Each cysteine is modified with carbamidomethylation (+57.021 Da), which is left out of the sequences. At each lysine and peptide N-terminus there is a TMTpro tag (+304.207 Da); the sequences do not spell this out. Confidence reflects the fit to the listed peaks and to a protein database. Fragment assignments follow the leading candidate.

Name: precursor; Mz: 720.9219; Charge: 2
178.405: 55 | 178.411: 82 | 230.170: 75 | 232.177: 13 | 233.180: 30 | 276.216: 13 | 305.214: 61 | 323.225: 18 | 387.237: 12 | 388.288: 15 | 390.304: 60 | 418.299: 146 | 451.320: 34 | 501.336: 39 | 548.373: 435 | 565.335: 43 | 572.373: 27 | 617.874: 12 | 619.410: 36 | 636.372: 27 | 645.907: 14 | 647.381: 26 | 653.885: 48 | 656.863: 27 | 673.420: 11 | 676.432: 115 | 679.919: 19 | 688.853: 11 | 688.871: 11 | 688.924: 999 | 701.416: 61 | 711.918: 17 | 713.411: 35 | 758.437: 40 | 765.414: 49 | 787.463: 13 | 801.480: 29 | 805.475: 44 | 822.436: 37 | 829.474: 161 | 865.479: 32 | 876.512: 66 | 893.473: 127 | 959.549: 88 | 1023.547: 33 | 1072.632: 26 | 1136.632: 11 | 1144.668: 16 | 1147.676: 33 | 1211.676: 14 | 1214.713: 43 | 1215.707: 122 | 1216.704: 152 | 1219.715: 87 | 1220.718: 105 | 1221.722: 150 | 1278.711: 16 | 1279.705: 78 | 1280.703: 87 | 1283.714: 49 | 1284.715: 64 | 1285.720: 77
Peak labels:
- 451.320: y1
- 548.373: y2
- 619.410: y3
- 676.432: y4
- 805.475: y5
- 876.512: y6
- 1023.547: y7
- 418.299: b1
- 565.335: b2
- 636.372: b3
- 765.414: b4
- 822.436: b5
- 893.473: b6
- 787.463: y5-H2O
- 959.549: y7-CH4SO
- 501.336: b2-CH4SO
- 572.373: b3-CH4SO
- 701.416: b4-CH4SO
- 758.437: b5-CH4SO
- 829.474: b6-CH4SO
- 390.304: a1
- 865.479: a6
- 688.924: precursor-CH4SO(2+)
- 711.918: precursor-H2O(2+)
- 305.214: whole tag
Candidate: LM[Oxidation]AEGAPK
Match confidence: firm
Other possibilities: none found
Calculated mass: 1439.8303 Da
Explained intensity: 62%
Bonds covered: 7 of 7
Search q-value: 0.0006
Protein match: Neural cell adhesion molecule L1 (L1CAM, P32004)
Location: 130-137

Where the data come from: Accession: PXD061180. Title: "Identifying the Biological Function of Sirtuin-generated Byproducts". The sample was obtained from Homo sapiens. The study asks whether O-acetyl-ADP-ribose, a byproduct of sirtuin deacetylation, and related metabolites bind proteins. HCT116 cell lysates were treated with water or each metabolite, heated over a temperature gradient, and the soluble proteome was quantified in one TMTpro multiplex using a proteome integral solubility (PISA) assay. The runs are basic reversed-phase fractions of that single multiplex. Conditions of this sample: strain: HCT116; material: cell lysate; extract: soluble fraction after 48-58 °C heat gradient; multiplexed treatments: water control, O-acetyl-ADP-ribose, ADP-ribose, nicotinamide, NAD, AMP (1 mM each). Proteins were proteolysed with trypsin. For these measurements the instrument was Orbitrap Fusion Lumos and fragmentation was done by HCD.